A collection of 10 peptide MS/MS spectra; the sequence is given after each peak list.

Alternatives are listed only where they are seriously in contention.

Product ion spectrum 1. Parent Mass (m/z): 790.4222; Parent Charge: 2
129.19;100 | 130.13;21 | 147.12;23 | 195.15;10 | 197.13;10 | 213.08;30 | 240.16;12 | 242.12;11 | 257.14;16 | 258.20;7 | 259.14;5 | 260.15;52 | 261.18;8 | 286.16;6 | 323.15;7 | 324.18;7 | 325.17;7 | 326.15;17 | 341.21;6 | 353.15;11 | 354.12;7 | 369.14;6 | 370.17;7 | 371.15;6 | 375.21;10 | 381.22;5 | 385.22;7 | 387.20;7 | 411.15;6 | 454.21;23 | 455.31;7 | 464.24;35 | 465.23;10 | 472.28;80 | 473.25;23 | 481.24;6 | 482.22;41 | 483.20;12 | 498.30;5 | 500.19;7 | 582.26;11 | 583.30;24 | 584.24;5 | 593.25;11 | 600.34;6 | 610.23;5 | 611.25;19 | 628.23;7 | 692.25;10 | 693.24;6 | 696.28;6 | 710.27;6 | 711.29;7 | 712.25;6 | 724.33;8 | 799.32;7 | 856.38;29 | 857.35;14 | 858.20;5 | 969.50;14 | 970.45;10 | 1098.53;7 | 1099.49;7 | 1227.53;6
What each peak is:
* 147.12 = y1+ +K
* 260.15 = y2+ +L
* 375.21 = y3+ +D
* 472.28 = y4+ +P
* 600.34 = y5+ +Q
* 799.32 = y7+ +AQ
* 856.38 = y8+ +G
* 969.50 = y9+ +L
* 1098.53 = y10+ +E
* 1227.53 = y11+ +E
* 353.15 = b3+ +[Ammonia-loss]-QLK
* 482.22 = b4+ +E
* 611.25 = b5+ +E
* 724.33 = b6+ +L
* 129.19 = y1-H2O+
* 242.12 = y2-H2O+
* 582.26 = y5-H2O+
* 710.27 = y6-H2O+
* 711.29 = y6-NH3+
* 464.24 = b4-H2O+
* 593.25 = b5-H2O+
* 197.13 = a2+
* 325.17 = a3+
* 696.28 = a6+
* 454.21 = a4+ or y4-H2O+
* 583.30 = a5+ or y5-NH3+
* 473.25 = y4+ isotope
* 483.20 = b4+ isotope
* 857.35 = y8+ isotope
* 970.45 = y9+ isotope
Peptide candidates:
- [Ammonia-loss]-QLKEELGAQQPDLK (very high, 99%)
Modifications: ammonia loss on the N-terminus; Chemical formula: C69H114N18O24; Monoisotopic mass: 1578.8253 Da; Cleavages seen: 10 of 13; Order not fixed by the main ion series: Q1-K3, A8-Q9

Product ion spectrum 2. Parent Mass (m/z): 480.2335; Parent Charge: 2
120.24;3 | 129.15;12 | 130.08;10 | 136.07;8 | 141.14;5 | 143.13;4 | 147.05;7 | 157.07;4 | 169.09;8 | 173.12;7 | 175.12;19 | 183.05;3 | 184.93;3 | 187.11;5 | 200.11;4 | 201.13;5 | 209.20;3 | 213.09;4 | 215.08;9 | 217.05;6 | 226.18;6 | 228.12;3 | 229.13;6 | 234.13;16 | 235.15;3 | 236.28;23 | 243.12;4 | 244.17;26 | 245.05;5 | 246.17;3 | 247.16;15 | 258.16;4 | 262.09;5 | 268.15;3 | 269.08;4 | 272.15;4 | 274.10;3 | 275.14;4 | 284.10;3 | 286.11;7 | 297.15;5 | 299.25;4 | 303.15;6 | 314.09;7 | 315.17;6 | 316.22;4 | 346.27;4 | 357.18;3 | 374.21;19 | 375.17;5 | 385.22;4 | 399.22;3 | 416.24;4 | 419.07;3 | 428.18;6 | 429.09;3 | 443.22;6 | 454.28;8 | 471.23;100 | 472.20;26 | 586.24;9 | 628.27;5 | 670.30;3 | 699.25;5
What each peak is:
* 175.12 = y1+ +R
* 303.15 = y2+ +Q
* 236.28 = y4++ +PA
* 275.14 = b2+ +[Ammonia-loss]-QY
* 157.07 = y1-H2O+
* 286.11 = y2-NH3+
* 258.16 = b2-NH3+
* 247.16 = a2+
* 374.21 = y3+ or b3+
* 586.24 = y5+ or b5+
* 136.07 = immonium Y
Peptide candidates:
- [Ammonia-loss]-QYVDPAQR (very high, 99%)
Modifications: ammonia loss on the N-terminus; Chemical formula: C42H62N12O14; Monoisotopic mass: 958.4508 Da; Cleavages seen: 4 of 7; Order not fixed by the main ion series: Q1-Y2, V3-D4, P5-A6

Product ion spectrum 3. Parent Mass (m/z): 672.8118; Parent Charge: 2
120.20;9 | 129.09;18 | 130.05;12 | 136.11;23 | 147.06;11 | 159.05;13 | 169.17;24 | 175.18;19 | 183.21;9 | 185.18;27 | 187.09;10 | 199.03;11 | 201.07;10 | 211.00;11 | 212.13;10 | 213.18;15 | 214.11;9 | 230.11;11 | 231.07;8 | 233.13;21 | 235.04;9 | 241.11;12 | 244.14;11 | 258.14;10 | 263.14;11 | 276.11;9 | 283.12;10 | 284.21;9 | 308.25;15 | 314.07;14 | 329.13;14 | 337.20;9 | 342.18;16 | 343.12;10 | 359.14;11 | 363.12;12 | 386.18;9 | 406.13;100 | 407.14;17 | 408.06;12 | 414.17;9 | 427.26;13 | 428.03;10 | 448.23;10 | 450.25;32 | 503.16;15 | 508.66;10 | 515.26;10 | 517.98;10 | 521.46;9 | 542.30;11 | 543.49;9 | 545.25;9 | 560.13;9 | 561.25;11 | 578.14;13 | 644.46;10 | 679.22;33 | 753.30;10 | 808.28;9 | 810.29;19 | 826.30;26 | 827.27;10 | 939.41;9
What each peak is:
* 147.06 = y1+ +K
* 276.11 = y2+ +E
* 363.12 = y3+ +S
* 450.25 = y4+ +S
* 578.14 = y5+ +Q
* 679.22 = y6+ +T
* 826.30 = y7+ +F
* 939.41 = y8+ +I
* 406.13 = b3+ +[Ammonia-loss]-QFM[Oxidation]
* 808.28 = y7-H2O+
* 241.11 = b2-H2O+
* 407.14 = b3+ isotope
* 827.27 = y7+ isotope
Peptide candidates:
- [Ammonia-loss]-QFM[Oxidation]IFTQSSEK (very high, 99%)
Modifications: ammonia loss on the N-terminus and oxidation on M3; Chemical formula: C60H89N13O20S; Monoisotopic mass: 1343.6068 Da; Cleavages seen: 8 of 10; Order not fixed by the main ion series: Q1-M3

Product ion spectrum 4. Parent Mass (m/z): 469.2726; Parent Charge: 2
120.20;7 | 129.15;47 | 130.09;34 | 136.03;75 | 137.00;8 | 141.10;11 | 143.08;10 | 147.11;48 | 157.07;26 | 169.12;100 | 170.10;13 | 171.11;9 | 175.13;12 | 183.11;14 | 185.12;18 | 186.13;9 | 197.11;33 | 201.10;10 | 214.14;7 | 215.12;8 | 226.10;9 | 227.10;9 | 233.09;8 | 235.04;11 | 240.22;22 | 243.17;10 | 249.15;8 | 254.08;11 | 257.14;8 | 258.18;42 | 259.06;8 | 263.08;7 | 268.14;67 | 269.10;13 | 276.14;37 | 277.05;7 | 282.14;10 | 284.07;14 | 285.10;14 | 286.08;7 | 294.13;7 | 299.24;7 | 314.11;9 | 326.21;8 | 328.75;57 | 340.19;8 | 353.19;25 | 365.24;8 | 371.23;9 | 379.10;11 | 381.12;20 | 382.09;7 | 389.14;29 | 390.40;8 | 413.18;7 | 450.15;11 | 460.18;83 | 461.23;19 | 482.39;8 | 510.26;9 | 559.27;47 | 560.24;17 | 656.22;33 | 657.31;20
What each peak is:
* 147.11 = y1+ +K
* 276.14 = y2+ +E
* 389.14 = y3+ +L
* 559.27 = y5+ +VA
* 656.22 = y6+ +P
* 328.75 = y6++
* 169.12 = b2+ +[Dehydrated]-EG
* 282.14 = b3+ +L
* 379.10 = b4+ +P
* 129.15 = y1-H2O+
* 141.10 = a2+
* 254.08 = a3+
* 560.24 = y5+ isotope
Peptide candidates:
- [Dehydrated]-EGLPVALEK (very high, 99%)
Modifications: dehydration on the N-terminus; Chemical formula: C43H72N10O13; Monoisotopic mass: 936.5280 Da; Cleavages seen: 6 of 8; Order not fixed by the main ion series: E1-G2, V5-A6

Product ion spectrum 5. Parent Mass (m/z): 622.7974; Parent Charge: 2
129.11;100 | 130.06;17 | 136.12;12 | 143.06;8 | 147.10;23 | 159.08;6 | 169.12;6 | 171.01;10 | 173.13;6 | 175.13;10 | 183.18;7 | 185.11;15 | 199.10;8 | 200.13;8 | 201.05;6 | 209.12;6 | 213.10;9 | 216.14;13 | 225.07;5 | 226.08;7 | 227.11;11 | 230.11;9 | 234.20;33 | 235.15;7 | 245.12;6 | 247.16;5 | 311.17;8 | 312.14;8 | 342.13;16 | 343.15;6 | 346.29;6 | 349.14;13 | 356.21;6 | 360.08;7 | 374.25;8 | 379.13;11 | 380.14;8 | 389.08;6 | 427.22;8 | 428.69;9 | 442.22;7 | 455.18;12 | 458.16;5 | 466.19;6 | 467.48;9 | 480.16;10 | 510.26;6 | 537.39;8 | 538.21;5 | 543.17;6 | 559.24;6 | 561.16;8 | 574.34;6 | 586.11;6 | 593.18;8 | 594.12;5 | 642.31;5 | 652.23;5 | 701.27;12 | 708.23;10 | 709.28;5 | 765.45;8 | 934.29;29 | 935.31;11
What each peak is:
* 147.10 = y1+ +K
* 234.20 = y2+ +S
* 349.14 = y3+ +D
* 480.16 = y4+ +M
* 593.18 = y5+ +L
* 708.23 = y6+ +D
* 934.29 = y8+ +PE
* 183.18 = b2+ +[Dehydrated]-EA
* 311.17 = b3+ +K
* 652.23 = b6+ +PED
* 765.45 = b7+ +L
* 129.11 = y1-H2O+
* 216.14 = y2-H2O+
* 709.28 = y6+ isotope
* 935.31 = y8+ isotope
Peptide candidates:
- [Dehydrated]-EAKPEDLMDSK (very high, 99%)
Modifications: dehydration on the N-terminus; Chemical formula: C52H85N13O20S; Monoisotopic mass: 1243.5755 Da; Cleavages seen: 8 of 10; Order not fixed by the main ion series: E1-A2, P4-E5

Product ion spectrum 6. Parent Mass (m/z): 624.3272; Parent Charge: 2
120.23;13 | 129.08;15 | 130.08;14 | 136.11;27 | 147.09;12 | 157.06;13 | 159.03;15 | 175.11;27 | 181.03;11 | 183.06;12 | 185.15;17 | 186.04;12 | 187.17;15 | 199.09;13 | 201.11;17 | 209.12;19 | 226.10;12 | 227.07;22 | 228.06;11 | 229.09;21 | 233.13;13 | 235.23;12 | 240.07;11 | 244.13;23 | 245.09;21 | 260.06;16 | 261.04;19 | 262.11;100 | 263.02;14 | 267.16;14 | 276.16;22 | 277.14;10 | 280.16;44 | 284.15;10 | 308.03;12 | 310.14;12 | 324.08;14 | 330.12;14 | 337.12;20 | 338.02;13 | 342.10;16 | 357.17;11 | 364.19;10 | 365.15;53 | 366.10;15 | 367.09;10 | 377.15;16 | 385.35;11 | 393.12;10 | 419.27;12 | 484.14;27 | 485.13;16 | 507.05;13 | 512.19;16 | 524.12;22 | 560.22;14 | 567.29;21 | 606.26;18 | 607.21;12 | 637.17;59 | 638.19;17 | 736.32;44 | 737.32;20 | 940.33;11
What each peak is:
* 175.11 = y1+ +R
* 262.11 = y2+ +S
* 377.15 = y3+ +D
* 524.12 = y4+ +F
* 637.17 = y5+ +I
* 736.32 = y6+ +V
* 940.33 = y8+ +GF
* 209.12 = b2+ +[Ammonia-loss]-QP
* 308.03 = b3+ +V
* 365.15 = b4+ +G
* 512.19 = b5+ +F
* 157.06 = y1-H2O+
* 244.13 = y2-H2O+
* 181.03 = a2+
* 280.16 = a3+
* 337.12 = a4+
* 366.10 = b4+ isotope
* 638.19 = y5+ isotope
* 737.32 = y6+ isotope
Peptide candidates:
- [Ammonia-loss]-QPVGFVIFDSR (very high, 99%)
Modifications: ammonia loss on the N-terminus; Chemical formula: C59H86N14O16; Monoisotopic mass: 1246.6346 Da; Cleavages seen: 9 of 10; Order not fixed by the main ion series: Q1-P2

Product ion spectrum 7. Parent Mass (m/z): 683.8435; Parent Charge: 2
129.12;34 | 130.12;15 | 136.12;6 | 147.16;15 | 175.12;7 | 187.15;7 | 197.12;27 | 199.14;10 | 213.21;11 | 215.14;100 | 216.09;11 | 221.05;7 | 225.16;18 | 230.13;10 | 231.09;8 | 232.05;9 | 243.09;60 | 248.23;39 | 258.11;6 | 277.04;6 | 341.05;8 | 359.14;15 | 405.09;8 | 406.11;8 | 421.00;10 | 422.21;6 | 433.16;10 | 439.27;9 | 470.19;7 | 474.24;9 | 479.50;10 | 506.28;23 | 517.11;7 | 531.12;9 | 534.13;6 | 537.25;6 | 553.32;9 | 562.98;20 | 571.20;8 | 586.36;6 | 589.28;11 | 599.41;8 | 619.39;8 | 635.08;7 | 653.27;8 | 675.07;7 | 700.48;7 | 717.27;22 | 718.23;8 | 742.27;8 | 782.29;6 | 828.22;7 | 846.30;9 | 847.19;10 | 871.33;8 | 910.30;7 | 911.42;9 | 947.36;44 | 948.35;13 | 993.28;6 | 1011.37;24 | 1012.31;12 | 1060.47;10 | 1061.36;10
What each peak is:
* 147.16 = y1+ +K
* 248.23 = y2+ +T
* 506.28 = y4+ +EE
* 653.27 = y5+ +M[Oxidation]
* 910.30 = y7+ +EK
* 1011.37 = y8+ +T
* 562.98 = y9++ +I
* 619.39 = y10++ +L
* 243.09 = b2+ +EL
* 586.36 = b5+ +ITE
* 129.12 = y1-H2O+
* 230.13 = y2-H2O+
* 359.14 = y3-H2O+
* 225.16 = b2-H2O+
* 439.27 = b4-H2O+
* 215.14 = a2+
* 675.07 = precursor-H2O++
* 1012.31 = y8+ isotope
Peptide candidates:
- ELITEKM[Oxidation]EETK (very high, 99%)
Modifications: oxidation on M7; Chemical formula: C57H99N13O23S; Monoisotopic mass: 1365.6697 Da; Cleavages seen: 9 of 10; Order not fixed by the main ion series: none

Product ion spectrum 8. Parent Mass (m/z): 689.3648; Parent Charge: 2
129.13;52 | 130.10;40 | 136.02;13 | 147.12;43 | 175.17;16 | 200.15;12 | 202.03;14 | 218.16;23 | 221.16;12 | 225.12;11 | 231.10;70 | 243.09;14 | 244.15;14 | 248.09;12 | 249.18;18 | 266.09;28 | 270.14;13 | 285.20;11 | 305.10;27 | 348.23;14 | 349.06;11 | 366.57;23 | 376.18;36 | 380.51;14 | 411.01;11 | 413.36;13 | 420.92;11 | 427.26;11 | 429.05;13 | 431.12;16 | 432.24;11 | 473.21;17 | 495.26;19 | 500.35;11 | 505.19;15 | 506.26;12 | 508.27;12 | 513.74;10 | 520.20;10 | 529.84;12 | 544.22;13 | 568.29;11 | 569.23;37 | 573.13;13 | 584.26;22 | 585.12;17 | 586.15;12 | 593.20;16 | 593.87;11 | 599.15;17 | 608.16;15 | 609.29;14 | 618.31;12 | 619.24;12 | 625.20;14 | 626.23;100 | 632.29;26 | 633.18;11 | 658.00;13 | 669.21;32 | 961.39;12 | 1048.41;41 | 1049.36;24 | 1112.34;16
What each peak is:
* 147.12 = y1+ +K
* 218.16 = y2+ +A
* 305.10 = y3+ +S
* 376.18 = y4+ +A
* 505.19 = y5+ +E
* 618.31 = y6+ +I
* 266.09 = b2+ +KH
* 129.13 = y1-H2O+
* 200.15 = y2-H2O+
* 248.09 = b2-H2O+
* 249.18 = b2-NH3+
Peptide candidates:
- KHSM[Oxidation]LFIEASAK (very high, 99%)
Modifications: oxidation on M4; Chemical formula: C61H100N16O18S; Monoisotopic mass: 1376.7122 Da; Cleavages seen: 7 of 11; Order not fixed by the main ion series: K1-H2, S3-F6

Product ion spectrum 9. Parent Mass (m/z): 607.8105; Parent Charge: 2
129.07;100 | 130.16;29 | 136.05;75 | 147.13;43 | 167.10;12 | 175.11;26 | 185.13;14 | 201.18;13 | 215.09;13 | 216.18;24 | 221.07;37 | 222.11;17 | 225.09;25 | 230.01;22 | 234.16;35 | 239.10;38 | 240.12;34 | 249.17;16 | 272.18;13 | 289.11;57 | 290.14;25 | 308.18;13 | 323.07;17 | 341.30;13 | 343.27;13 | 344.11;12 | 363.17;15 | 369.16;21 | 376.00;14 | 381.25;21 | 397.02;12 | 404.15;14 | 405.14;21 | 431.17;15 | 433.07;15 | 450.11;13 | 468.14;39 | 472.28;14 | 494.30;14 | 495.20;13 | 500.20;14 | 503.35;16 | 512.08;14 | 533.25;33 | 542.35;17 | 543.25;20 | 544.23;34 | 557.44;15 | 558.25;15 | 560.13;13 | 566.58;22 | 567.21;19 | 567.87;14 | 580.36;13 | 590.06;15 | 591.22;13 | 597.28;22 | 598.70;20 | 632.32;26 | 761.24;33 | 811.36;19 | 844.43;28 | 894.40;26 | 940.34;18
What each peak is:
* 147.13 = y1+ +K
* 234.16 = y2+ +S
* 381.25 = y3+ +F
* 468.14 = y4+ +S
* 597.28 = y5+ +E
* 811.36 = y7+ +TL
* 544.23 = y9++ +KM[Oxidation]
* 404.15 = b3+ +QKM[Oxidation]
* 129.07 = y1-H2O+
* 216.18 = y2-H2O+
* 363.17 = y3-H2O+
* 239.10 = b2-H2O+
* 598.70 = precursor-H2O++
Peptide candidates:
- QKM[Oxidation]TLESFSK (very high, 99%)
Modifications: oxidation on M3; Chemical formula: C52H87N13O18S; Monoisotopic mass: 1213.6013 Da; Cleavages seen: 7 of 9; Order not fixed by the main ion series: K2-M3, T4-L5

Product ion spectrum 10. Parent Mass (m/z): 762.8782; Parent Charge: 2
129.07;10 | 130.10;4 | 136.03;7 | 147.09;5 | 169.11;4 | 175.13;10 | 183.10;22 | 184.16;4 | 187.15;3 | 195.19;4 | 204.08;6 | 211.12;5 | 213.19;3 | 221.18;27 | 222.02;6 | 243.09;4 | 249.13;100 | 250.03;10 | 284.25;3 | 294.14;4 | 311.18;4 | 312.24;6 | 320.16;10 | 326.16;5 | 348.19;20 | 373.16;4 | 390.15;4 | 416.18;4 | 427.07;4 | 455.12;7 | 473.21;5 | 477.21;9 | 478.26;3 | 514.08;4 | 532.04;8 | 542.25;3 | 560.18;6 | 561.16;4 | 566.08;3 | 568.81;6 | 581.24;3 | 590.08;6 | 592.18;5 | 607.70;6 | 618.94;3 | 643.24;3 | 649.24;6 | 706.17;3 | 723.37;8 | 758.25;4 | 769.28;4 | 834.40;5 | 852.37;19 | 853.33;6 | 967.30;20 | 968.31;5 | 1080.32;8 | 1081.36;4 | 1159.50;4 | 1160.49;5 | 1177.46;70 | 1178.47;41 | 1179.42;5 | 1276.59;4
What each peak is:
* 175.13 = y1+ +R
* 473.21 = y4+ +ANL
* 560.18 = y5+ +S
* 723.37 = y6+ +Y
* 852.37 = y7+ +E
* 967.30 = y8+ +D
* 1177.46 = y10+ +PL
* 1276.59 = y11+ +V
* 249.13 = b2+ +[Ammonia-loss]-QH
* 348.19 = b3+ +V
* 542.25 = y5-H2O+
* 834.40 = y7-H2O+
* 1159.50 = y10-H2O+
* 1160.49 = y10-NH3+
* 221.18 = a2+
* 320.16 = a3+
* 136.03 = immonium Y
* 853.33 = y7+ isotope
* 968.31 = y8+ isotope
* 1178.47 = y10+ isotope
Peptide candidates:
- [Ammonia-loss]-QHVPLDEYSANLR (very high, 99%)
Modifications: ammonia loss on the N-terminus; Chemical formula: C67H101N19O22; Monoisotopic mass: 1523.7369 Da; Cleavages seen: 8 of 12; Order not fixed by the main ion series: Q1-H2, P4-L5, A10-L12

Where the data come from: Organism: Mus musculus. Measurements were performed with Orbitrap Fusion Lumos as the instrument. Fragment m/z values are accurate only to about 0.5.